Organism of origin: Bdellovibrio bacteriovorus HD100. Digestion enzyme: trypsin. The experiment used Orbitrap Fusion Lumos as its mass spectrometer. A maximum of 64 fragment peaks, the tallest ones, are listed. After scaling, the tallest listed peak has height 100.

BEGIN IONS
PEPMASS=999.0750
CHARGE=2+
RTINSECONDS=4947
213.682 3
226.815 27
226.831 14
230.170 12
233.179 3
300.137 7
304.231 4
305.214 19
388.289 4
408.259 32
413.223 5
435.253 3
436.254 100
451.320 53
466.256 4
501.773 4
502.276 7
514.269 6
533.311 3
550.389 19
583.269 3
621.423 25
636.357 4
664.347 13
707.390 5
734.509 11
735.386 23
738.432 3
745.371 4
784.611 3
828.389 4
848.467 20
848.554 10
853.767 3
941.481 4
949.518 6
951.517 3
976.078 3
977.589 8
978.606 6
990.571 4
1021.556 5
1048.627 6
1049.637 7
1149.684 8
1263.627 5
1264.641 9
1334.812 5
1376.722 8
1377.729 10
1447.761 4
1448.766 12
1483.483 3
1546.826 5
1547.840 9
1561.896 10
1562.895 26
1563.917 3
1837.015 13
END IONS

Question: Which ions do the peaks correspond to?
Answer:
451.320 y1+
550.389 y2+
621.423 y3+
734.509 y4+
848.554 y5+
977.589 y6+
1048.627 y7+
1149.684 y8+
1561.896 y12+
436.254 b1+
533.311 b2+
664.347 b3+
735.386 b4+
848.467 b5+
949.518 b6+
1263.627 b9+
1376.722 b10+
1447.761 b11+
1546.826 b12+
408.259 a1+
636.357 a3+
707.390 a4+
990.571 p-NH3++
300.137 internal-PMA
413.223 internal-PMAI
514.269 internal-PMAIT
305.214 intact tag
1049.637 y7+ M+1
1377.729 b10+ M+1
1547.840 b12+ M+1

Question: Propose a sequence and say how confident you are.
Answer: (tmtpro)-MPMAITAENLAVK(tmtpro)
Match confidence: very high

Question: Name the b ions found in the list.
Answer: b1, b2, b3, b4, b5, b6, b9, b10, b11 and b12.

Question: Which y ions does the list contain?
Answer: y1, y2, y3, y4, y5, y6, y7, y8 and y12.